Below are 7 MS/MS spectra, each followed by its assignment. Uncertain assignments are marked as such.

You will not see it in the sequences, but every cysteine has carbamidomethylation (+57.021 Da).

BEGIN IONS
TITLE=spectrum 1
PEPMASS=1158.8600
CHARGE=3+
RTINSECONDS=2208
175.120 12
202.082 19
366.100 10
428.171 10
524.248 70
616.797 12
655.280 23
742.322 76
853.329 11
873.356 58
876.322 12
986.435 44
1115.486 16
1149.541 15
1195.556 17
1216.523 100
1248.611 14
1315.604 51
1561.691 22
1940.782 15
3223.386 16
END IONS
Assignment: SNLFEDATSALVTGQSYENMVTEIMSMGYER picked at isotope +1
Chance of being right: 0.80
Other candidates: SNLFEDATSALVTGQSYEN(deam)MVTEIMSMGYER [0.10]
Either deamidation, or the instrument picked a heavier isotope.
Source protein: UV excision repair protein RAD23 homolog B (RAD23B, P54727) | Location: 174-204
Peak annotations for the first candidate: 175.120 (y(1)), 524.248 (y(4)), 655.280 (y(5)), 742.322 (y(6)), 873.356 (y(7)), 986.435 (y(8)), 1115.486 (y(9)), 1216.523 (y(10)), 1315.604 (y(11)), 202.082 (b(2)), 1149.541 (b(11)), 1248.611 (b(12)), 428.171 (y(7)-H2O^2+)

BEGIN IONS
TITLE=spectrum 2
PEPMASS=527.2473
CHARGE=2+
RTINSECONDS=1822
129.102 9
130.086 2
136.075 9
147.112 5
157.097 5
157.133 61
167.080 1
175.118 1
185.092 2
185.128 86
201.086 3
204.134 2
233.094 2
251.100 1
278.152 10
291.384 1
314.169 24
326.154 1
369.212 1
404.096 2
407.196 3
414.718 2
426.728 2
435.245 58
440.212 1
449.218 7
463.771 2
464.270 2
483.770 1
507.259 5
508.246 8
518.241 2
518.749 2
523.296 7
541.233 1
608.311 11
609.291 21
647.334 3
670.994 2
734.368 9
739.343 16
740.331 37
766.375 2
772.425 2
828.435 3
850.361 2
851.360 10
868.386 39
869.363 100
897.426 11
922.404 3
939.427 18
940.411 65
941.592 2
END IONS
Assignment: IAEMTTQ(deam)MK
Chance of being right: 0.99
PTMs: deamidation on Q7 | Formula: C43H76N10O16S2 | Explained intensity: 66% | Source protein: Toll-like receptor 1 (TLR1, Q15399) | Location: 390-398 | Residues the ladder does not order: none
Peak annotations: 147.112 (y(1)), 278.152 (y(2)), 407.196 (y(3)), 508.246 (y(4)), 609.291 (y(5)), 740.331 (y(6)), 869.363 (y(7)), 940.411 (y(8)), 185.128 (b(2)), 314.169 (b(3)), 129.102 (y(1)-H2O), 130.086 (y(1)-NH3), 851.360 (y(7)-H2O), 922.404 (y(8)-H2O), 157.133 (a(2)), 518.241 (precursor-H2O^2+), 201.086 (int(AE)), 233.094 (int(MT))

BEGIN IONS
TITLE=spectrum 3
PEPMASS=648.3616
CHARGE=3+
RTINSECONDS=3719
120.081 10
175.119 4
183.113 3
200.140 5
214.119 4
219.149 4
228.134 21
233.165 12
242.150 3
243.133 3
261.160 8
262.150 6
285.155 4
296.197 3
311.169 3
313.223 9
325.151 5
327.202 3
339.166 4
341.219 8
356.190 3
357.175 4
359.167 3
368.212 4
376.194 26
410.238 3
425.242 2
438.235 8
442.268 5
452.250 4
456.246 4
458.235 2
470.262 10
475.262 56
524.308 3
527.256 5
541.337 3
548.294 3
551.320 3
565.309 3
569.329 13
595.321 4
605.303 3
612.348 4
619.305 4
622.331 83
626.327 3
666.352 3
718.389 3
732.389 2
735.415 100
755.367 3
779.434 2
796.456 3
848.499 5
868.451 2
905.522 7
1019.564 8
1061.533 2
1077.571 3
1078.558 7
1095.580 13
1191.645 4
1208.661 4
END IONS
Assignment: GGLLEVNLQNGILFVNSR
Chance of being right: 0.99
PTMs: none | Formula: C86H143N25O26 | Explained intensity: 87% | Source protein: Protocadherin alpha-4 (PCDHA4, Q9UN74) | Location: 72-89 | Residues the ladder does not order: G1-L3, N7-L8
Peak annotations: 175.119 (y(1)), 262.150 (y(2)), 376.194 (y(3)), 475.262 (y(4)), 622.331 (y(5)), 735.415 (y(6)), 368.212 (y(6)^2+), 848.499 (y(7)), 905.522 (y(8)), 1019.564 (y(9)), 228.134 (b(3)), 341.219 (b(4)), 470.262 (b(5)), 569.329 (b(6)), 796.456 (b(8)), 1095.580 (b(11)), 1208.661 (b(12)), 359.167 (y(3)-NH3), 458.235 (y(4)-NH3), 605.303 (y(5)-NH3), 718.389 (y(6)-NH3), 565.309 (y(10)-H2O^2+), 452.250 (b(5)-H2O), 551.320 (b(6)-H2O), 666.352 (b(7)-NH3), 779.434 (b(8)-NH3), 1077.571 (b(11)-H2O), 1078.558 (b(11)-NH3), 1191.645 (b(12)-NH3), 200.140 (a(3)), 313.223 (a(4)), 442.268 (a(5)), 541.337 (a(6)), 214.119 (int(VN)), 233.165 (int(LF-CO)), 242.150 (int(LQ)), 243.133 (int(LE)), 261.160 (int(LF)), 285.155 (int(NGI)), 327.202 (int(VNL)), 356.190 (int(NLQ)), 456.246 (int(LEVN)), 120.081 (immonium F)

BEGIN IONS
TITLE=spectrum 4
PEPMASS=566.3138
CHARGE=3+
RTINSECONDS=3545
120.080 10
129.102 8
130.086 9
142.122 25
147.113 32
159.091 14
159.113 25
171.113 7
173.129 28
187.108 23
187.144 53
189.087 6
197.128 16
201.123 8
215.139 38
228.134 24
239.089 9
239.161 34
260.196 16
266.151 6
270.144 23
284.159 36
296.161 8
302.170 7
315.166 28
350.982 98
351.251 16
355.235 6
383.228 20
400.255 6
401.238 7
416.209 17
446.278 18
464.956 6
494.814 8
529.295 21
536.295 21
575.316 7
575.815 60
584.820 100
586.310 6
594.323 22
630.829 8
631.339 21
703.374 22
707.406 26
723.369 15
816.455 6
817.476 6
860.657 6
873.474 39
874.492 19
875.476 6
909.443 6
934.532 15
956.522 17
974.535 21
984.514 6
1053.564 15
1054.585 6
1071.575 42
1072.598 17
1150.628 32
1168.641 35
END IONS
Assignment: ITSVQPPTGLQEWLK
Chance of being right: 0.99
PTMs: none | Formula: C78H125N19O23 | Explained intensity: 66% | Source protein: F-box/WD repeat-containing protein 7 (FBXW7, Q969H0) | Location: 225-239 | Residues the ladder does not order: I1-T2
Peak annotations: 147.113 (y(1)), 260.196 (y(2)), 446.278 (y(3)), 575.316 (y(4)), 703.374 (y(5)), 816.455 (y(6)), 873.474 (y(7)), 974.535 (y(8)), 1071.575 (y(9)), 536.295 (y(9)^2+), 1168.641 (y(10)), 584.820 (y(10)^2+), 215.139 (b(2)), 302.170 (b(3)), 401.238 (b(4)), 529.295 (b(5)), 129.102 (y(1)-H2O), 130.086 (y(1)-NH3), 956.522 (y(8)-H2O), 1053.564 (y(9)-H2O), 1150.628 (y(10)-H2O), 575.815 (y(10)-H2O^2+), 197.128 (b(2)-H2O), 284.159 (b(3)-H2O), 383.228 (b(4)-H2O), 187.144 (a(2)), 159.113 (int(SV-CO)), 171.113 (int(GL)), 187.108 (int(SV)), 189.087 (int(TS)), 228.134 (int(VQ)), 296.161 (int(PPT)), 315.166 (int(SVQ)), 416.209 (int(TSVQ)), 594.323 (int(PPTGLQ)), 159.091 (immonium W)

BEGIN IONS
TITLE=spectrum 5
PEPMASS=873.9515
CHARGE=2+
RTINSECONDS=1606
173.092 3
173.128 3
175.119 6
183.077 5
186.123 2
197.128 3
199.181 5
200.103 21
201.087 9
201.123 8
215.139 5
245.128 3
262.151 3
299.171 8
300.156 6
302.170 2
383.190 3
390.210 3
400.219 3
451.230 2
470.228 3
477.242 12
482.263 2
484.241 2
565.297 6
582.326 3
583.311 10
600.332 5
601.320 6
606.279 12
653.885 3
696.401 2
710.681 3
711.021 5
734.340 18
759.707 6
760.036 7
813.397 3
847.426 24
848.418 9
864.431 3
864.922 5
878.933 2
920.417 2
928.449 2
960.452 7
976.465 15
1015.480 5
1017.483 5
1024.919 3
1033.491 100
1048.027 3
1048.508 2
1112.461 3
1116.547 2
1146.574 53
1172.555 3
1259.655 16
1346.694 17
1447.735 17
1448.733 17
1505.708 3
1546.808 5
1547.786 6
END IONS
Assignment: AQVTSLLGELQESQSR picked at isotope +1
Chance of being right: 0.90
PTMs: none | Formula: C72H124N22O28 | Explained intensity: 76% | Source protein: NF-kappa-B essential modulator (IKBKG, Q9Y6K9) | Location: 144-159 | Residues the ladder does not order: A1-Q2
Peak annotations: 175.119 (y(1)), 262.151 (y(2)), 390.210 (y(3)), 477.242 (y(4)), 606.279 (y(5)), 734.340 (y(6)), 847.426 (y(7)), 976.465 (y(8)), 1033.491 (y(9)), 1146.574 (y(10)), 1259.655 (y(11)), 1346.694 (y(12)), 1447.735 (y(13)), 1546.808 (y(14)), 200.103 (b(2)), 299.171 (b(3)), 400.219 (b(4)), 600.332 (b(6)), 245.128 (y(2)-NH3), 1015.480 (y(9)-H2O), 183.077 (b(2)-NH3), 383.190 (b(4)-NH3), 470.228 (b(5)-NH3), 582.326 (b(6)-H2O), 583.311 (b(6)-NH3), 696.401 (b(7)-NH3), 173.128 (int(VT-CO)), 201.123 (int(VT)), 300.156 (int(LGE)), 302.170 (int(TSL)), 1448.733 (y(13) isotope)

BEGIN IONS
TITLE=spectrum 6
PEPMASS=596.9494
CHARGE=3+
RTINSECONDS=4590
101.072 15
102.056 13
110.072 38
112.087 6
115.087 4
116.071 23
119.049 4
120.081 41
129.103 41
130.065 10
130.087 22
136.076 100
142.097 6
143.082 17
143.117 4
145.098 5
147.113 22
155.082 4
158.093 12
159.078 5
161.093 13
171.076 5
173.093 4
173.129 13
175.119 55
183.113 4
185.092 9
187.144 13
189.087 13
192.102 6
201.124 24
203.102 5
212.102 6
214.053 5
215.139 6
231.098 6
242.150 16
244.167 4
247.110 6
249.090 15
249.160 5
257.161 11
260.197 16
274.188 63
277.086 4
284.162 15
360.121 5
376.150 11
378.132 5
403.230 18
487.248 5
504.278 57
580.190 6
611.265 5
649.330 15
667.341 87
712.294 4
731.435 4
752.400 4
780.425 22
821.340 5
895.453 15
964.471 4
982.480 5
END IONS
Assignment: STLQTM(ox)ESDIYTEVR
Chance of being right: 0.99
PTMs: oxidation on M6 | Formula: C74H121N19O30S | Explained intensity: 62% | Source protein: Cytoskeleton-associated protein 4 (CKAP4, Q07065) | Location: 312-326 | Residues the ladder does not order: S1-T2, L3-E7
Peak annotations: 175.119 (y(1)), 274.188 (y(2)), 403.230 (y(3)), 504.278 (y(4)), 667.341 (y(5)), 780.425 (y(6)), 895.453 (y(7)), 982.480 (y(8)), 189.087 (b(2)), 158.093 (y(1)-NH3), 257.161 (y(2)-NH3), 487.248 (y(4)-NH3), 649.330 (y(5)-H2O), 964.471 (y(8)-H2O), 171.076 (b(2)-H2O), 284.162 (b(3)-H2O), 161.093 (a(2)), 187.144 (int(TL-CO)), 203.102 (int(TE-CO)), 215.139 (int(TL)), 231.098 (int(TE)), 242.150 (int(LQ)), 249.090 (int(TM(ox))), 277.086 (int(M(ox)E)), 360.121 (int(TM(ox)E-H2O)), 378.132 (int(TM(ox)E)), 101.072 (immonium Q), 102.056 (immonium E), 112.087 (immonium R-NH3), 136.076 (immonium Y)

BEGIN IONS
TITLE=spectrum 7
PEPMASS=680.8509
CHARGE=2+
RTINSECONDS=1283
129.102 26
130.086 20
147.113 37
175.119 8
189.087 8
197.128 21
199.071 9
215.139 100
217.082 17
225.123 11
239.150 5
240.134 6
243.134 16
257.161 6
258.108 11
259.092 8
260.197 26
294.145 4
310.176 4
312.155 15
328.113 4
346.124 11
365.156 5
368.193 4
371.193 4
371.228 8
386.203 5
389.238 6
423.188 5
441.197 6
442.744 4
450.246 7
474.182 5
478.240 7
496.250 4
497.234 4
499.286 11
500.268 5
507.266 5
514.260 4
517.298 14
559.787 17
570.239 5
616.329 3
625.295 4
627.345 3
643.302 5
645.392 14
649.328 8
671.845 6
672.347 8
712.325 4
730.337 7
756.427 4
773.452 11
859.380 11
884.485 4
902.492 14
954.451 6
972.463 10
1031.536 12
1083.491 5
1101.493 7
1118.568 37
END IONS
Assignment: ELSEEQKQEIK
Chance of being right: 0.99
PTMs: none | Formula: C57H97N15O23 | Explained intensity: 81% | Source protein: Centrin-3 (CETN3, O15182) | Location: 21-31 | Residues the ladder does not order: none
Peak annotations: 147.113 (y(1)), 260.197 (y(2)), 389.238 (y(3)), 517.298 (y(4)), 645.392 (y(5)), 773.452 (y(6)), 902.492 (y(7)), 1031.536 (y(8)), 1118.568 (y(9)), 559.787 (y(9)^2+), 616.329 (y(10)^2+), 243.134 (b(2)), 972.463 (b(8)), 129.102 (y(1)-H2O), 130.086 (y(1)-NH3), 371.228 (y(3)-H2O), 499.286 (y(4)-H2O), 500.268 (y(4)-NH3), 756.427 (y(6)-NH3), 884.485 (y(7)-H2O), 442.744 (y(7)-H2O^2+), 507.266 (y(8)-H2O^2+), 225.123 (b(2)-H2O), 312.155 (b(3)-H2O), 441.197 (b(4)-H2O), 570.239 (b(5)-H2O), 954.451 (b(8)-H2O), 1083.491 (b(9)-H2O), 215.139 (a(2)), 671.845 (precursor-H2O^2+), 189.087 (int(SE-CO)), 199.071 (int(SE-H2O)), 217.082 (int(SE)), 257.161 (int(QK)), 258.108 (int(EQ)), 259.092 (int(EE)), 328.113 (int(SEE-H2O)), 346.124 (int(SEE)), 368.193 (int(EQK-H2O)), 371.193 (int(QEI)), 386.203 (int(EQK)), 474.182 (int(SEEQ)), 514.260 (int(EQKQ)), 672.347 (precursor-H2O^2+ isotope)

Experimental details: Biological source: Homo sapiens. Cleaved with trypsin. The fragmentation method was HCD.